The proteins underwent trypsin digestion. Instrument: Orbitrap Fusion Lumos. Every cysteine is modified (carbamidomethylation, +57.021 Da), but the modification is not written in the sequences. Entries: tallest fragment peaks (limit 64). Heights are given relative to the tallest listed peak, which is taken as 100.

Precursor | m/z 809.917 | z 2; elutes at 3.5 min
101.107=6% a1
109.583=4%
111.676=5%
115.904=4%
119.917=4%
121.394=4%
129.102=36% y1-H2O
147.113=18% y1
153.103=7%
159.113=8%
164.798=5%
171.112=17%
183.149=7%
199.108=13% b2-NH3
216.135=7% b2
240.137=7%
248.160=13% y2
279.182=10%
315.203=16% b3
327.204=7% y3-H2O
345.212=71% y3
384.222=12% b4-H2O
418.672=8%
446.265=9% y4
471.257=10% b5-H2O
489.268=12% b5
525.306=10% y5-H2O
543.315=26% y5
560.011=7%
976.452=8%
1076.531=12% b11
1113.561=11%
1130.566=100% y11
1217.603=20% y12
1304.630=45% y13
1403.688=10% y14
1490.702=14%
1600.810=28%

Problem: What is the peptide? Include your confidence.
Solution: KSVSSPTSSNTPTPTK (firm, 99%)

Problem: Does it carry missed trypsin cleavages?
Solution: Number missed: 1, directly after K1.